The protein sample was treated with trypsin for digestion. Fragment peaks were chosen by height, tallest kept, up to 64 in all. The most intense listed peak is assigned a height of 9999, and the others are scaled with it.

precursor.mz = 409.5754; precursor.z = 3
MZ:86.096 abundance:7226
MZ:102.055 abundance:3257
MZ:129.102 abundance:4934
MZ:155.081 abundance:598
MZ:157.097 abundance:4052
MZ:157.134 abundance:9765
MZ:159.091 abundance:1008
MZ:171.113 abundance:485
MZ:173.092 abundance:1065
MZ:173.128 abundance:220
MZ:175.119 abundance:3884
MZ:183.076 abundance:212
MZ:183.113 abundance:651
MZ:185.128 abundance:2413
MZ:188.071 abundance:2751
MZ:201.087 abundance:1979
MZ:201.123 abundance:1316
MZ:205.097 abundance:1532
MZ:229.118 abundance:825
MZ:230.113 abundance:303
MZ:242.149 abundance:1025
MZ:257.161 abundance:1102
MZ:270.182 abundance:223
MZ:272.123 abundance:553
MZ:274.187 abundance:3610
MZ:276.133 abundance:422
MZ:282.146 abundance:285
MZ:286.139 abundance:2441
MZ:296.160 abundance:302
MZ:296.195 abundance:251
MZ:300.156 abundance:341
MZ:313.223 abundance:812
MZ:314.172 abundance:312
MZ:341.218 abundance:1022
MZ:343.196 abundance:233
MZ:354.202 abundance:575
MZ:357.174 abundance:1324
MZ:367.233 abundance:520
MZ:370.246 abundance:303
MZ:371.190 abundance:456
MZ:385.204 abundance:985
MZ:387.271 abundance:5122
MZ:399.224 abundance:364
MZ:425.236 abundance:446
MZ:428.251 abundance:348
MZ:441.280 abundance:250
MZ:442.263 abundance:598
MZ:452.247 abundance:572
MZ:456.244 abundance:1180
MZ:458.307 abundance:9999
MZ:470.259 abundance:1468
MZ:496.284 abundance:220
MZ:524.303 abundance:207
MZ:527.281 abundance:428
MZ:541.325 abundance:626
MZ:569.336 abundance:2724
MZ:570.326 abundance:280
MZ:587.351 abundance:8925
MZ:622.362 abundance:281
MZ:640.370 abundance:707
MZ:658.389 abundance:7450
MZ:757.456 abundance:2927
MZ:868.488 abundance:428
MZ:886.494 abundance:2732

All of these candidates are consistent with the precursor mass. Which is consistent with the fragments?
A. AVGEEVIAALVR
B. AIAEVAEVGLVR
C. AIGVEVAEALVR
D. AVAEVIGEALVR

The answer is C. b and y ions with a match: 6 for A, 5 for B, 13 for C and 11 for D.

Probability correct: 99%
Assigned peaks:
- L/I immonium, 86.096
- E immonium, 102.055
- internal GV-CO, 129.102
- internal GV, 157.097
- a2, 157.134
- internal IG, 171.113
- internal AE-CO, 173.092
- y1, 175.119
- internal AE-H2O, 183.076
- b2, 185.128
- internal AE, 201.087
- internal VE-CO, 201.123
- internal VE, 229.118
- b3, 242.149
- y2-NH3, 257.161
- internal IGV, 270.182
- internal AEA, 272.123
- y2, 274.187
- internal EVA-H2O, 282.146
- internal GVE, 286.139
- internal EAL-H2O, 296.160
- internal EVA, 300.156
- a4, 313.223
- internal EAL, 314.172
- b4, 341.218
- y3-NH3, 370.246
- internal VAEA, 371.190
- y3, 387.271
- internal IGVE, 399.224
- y4-NH3, 441.280
- a5, 442.263
- b5-H2O, 452.247
- y4, 458.307
- b5, 470.259
- y5-NH3, 570.326
- y5, 587.351
- b7-H2O, 622.362
- b7, 640.370
- y6, 658.389
- y7, 757.456
- y8-H2O, 868.488
- y8, 886.494